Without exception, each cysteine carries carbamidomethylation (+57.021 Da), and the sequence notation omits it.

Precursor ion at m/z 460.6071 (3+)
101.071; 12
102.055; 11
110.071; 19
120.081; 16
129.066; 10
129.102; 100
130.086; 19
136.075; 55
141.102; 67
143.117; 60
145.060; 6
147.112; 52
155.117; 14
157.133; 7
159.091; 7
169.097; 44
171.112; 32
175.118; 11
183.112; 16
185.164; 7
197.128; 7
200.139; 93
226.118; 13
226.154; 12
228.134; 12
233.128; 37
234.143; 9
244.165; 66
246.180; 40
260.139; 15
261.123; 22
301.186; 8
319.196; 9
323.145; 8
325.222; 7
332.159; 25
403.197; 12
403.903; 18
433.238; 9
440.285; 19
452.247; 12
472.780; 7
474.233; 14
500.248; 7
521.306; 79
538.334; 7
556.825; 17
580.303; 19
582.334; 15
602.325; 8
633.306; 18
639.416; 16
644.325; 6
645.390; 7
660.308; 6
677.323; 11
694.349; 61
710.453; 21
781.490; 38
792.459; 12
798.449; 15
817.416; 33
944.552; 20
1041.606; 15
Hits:
- VAPAPYAAAKPVPK (very high)
Mods: none
Elemental formula: C66H106N16O16
Calculated monoisotopic mass: 1378.7973 Da
Cleavages seen: 10 of 13
Protein match: 60S ribosomal protein L7a (LOC116298215, A0A6P8I3M9)
Location: 12-25
Stretches of unproven order: V1-A2, A9-K10, P11-V12
Matched peaks: 147.112 y1, 244.165 y2, 440.285 y4, 639.416 y6, 710.453 y7, 781.490 y8, 944.552 y9, 472.780 y9(2+), 1041.606 y10, 521.306 y10(2+), 556.825 y11(2+), 403.903 y12(3+), 171.112 b2, 129.102 y1-H2O, 130.086 y1-NH3, 226.154 y2-H2O, 325.222 y3-H2O, 143.117 a2, 332.159 int. APY, 403.197 int. APYA, 474.233 int. PYAAA, 500.248 int. PAPYA, 602.325 int. PYAAAK, 136.075 immonium Y

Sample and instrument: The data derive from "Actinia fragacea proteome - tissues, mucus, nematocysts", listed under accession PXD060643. Source organism: Actinia fragacea. The sample: material: nematocysts; extract: SDT buffer protein extract, trypsin digest. Protease: trypsin. Analysis was carried out on Q Exactive HF.